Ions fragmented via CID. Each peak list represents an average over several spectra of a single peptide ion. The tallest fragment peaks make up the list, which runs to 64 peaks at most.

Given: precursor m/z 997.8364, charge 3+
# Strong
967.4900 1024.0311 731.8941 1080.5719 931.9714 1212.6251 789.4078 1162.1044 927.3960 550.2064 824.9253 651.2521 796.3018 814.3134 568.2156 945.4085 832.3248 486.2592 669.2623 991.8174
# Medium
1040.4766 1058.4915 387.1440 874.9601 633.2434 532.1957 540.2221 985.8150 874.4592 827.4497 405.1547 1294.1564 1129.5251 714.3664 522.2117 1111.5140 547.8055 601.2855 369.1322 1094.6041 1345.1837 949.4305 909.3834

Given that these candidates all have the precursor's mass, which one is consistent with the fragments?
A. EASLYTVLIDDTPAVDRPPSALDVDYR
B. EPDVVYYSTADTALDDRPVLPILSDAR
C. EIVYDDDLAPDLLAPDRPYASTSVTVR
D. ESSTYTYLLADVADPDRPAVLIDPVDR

Best fit: D

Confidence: 0.99
Peaks accounted for: 486.2592 y4 | 601.2855 y5 | 714.3664 y6 | 827.4497 y7 | 1094.6041 y10 | 547.8055 y10++ | 731.8941 y13++ | 789.4078 y14++ | 824.9253 y15++ | 874.4592 y16++ | 931.9714 y17++ | 967.4900 y18++ | 1024.0311 y19++ | 1080.5719 y20++ | 1162.1044 y21++ | 1212.6251 y22++ | 1294.1564 y23++ | 405.1547 b4 | 568.2156 b5 | 669.2623 b6 | 832.3248 b7 | 945.4085 b8 | 1058.4915 b9 | 1129.5251 b10 | 949.4305 b17++ | 387.1440 b4-H2O | 550.2064 b5-H2O | 651.2521 b6-H2O | 814.3134 b7-H2O | 927.3960 b8-H2O | 1040.4766 b9-H2O | 1111.5140 b10-H2O | 540.2221 a5 | 991.8174 prec-H2O+++ | 874.9601 y16++ M+1